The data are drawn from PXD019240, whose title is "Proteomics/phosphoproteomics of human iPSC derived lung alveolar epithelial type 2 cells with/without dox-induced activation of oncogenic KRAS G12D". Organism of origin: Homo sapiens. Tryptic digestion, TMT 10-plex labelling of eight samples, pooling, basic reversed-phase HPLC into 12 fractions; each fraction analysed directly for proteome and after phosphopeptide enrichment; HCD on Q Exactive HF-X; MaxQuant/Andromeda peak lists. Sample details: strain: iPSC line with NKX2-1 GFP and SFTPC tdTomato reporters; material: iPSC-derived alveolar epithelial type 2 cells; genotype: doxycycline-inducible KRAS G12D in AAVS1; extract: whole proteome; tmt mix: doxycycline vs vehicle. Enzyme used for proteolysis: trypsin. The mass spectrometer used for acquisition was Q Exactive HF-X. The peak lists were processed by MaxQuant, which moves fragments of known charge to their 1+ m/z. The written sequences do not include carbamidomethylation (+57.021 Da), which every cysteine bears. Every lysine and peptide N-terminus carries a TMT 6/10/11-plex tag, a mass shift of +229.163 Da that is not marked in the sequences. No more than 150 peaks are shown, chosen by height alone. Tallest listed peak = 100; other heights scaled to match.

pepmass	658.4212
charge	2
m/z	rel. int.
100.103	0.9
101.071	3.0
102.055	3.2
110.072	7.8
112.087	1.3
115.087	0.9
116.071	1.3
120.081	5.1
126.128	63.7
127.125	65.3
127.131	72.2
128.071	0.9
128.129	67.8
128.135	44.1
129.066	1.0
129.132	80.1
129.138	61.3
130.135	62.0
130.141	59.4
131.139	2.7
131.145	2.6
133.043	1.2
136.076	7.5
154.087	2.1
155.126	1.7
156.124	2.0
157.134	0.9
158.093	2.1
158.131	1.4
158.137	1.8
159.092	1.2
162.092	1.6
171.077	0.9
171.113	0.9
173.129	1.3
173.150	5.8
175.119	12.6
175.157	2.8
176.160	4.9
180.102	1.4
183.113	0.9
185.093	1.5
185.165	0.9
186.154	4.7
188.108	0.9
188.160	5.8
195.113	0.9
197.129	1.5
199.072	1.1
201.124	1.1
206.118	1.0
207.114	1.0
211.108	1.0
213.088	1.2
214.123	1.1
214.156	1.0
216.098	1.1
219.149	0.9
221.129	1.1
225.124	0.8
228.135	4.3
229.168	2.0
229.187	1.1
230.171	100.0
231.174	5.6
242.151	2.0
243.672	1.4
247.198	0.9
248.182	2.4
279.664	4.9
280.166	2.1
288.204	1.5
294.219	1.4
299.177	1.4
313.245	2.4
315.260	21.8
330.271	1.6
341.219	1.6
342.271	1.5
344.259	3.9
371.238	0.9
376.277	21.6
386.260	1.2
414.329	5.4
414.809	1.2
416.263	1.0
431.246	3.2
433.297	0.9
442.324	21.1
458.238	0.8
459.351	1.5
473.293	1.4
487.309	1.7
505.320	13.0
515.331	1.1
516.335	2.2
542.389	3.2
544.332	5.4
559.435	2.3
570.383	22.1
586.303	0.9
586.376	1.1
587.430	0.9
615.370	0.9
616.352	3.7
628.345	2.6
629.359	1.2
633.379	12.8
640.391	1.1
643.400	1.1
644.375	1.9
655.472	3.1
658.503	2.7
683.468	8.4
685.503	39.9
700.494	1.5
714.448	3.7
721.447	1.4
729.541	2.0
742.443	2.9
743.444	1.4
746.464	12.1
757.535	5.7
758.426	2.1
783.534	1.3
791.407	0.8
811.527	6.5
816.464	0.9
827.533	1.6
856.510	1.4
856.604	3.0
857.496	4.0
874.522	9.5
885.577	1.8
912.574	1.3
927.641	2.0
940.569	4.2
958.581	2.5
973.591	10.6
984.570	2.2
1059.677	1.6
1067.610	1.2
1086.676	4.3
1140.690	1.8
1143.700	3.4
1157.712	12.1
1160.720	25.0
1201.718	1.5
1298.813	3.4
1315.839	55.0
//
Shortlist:
* LVQLQEK - 0.80
* IVQLQEK - 0.15
The sequence fits with Ile and with Leu.
Precursor neutral mass: 1314.828 Da
Peak annotations (top candidate): y1 = 376.277, y2 = 505.320, y3 = 633.379, y4 = 746.464, y5 = 874.522, y6 = 973.591, b2 = 442.324, b3 = 570.383, b4 = 683.468, b5 = 811.527, b6 = 940.569, y2-H2O = 487.309, y3-H2O = 615.370, y3-NH3 = 616.352, y5-H2O = 856.510, y5-NH3 = 857.496, a1 = 315.260, a2 = 414.329, a3 = 542.389, a4 = 655.472, a5 = 783.534, a6 = 912.574, precursor = 1315.839, int. VQL = 341.219, Q immonium = 101.071, E immonium = 102.055, intact tag = 230.171, reporter ion = 126.128, reporter ion = 127.125, reporter ion = 127.131, reporter ion = 128.129, reporter ion = 128.135, reporter ion = 129.132, reporter ion = 129.138, reporter ion = 130.135, reporter ion = 130.141, reporter ion = 131.139, reporter ion = 131.145, intact tag iso1 = 231.174